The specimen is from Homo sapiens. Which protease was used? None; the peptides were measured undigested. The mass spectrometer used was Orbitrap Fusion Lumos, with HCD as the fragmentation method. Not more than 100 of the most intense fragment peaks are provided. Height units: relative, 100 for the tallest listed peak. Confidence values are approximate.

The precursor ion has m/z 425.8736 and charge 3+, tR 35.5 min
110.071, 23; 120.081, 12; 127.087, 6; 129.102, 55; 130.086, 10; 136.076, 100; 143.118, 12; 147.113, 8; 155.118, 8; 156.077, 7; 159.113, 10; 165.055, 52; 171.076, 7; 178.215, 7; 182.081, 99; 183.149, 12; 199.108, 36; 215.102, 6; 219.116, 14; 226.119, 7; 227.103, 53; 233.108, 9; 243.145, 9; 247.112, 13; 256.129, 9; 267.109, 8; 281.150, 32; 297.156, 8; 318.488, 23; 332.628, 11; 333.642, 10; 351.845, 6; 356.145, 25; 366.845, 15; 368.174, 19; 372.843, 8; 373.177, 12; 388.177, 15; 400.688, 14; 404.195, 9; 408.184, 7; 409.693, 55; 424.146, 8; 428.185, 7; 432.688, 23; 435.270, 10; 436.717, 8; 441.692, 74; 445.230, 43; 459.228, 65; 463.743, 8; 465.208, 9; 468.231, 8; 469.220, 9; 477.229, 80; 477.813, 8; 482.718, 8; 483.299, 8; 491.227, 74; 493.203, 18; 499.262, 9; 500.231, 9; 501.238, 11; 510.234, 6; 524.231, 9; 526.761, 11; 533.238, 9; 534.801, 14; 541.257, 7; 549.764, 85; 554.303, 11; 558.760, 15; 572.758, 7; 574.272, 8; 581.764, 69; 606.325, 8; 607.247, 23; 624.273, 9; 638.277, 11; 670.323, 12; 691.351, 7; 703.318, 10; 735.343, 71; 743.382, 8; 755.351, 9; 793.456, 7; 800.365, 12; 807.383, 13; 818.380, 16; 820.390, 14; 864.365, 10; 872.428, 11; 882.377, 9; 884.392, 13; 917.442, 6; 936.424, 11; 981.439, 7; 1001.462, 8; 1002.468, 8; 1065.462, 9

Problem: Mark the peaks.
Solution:
182.08,y1
281.15,y2
428.19,y3
670.32,y5
807.38,y6
404.20,y6 2+
936.42,y7
1065.46,y8
533.24,y8 2+
581.76,y9 2+
388.18,y9 3+
606.33,y5-CH4SO
743.38,y6-CH4SO
872.43,y7-CH4SO
1001.46,y8-CH4SO
501.24,y8-CH4SO 2+
524.23,y8-H2O 2+
549.76,y9-CH4SO 2+
572.76,y9-H2O 2+
183.15,a2
356.15,internal PEE
493.20,internal PEEH
607.25,internal PEEHN
735.34,internal PEEHNK
110.07,H immonium
136.08,Y immonium
1002.47,y8-CH4SO isotope

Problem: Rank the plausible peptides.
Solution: LPEEHNKM[Oxidation]VY [0.99]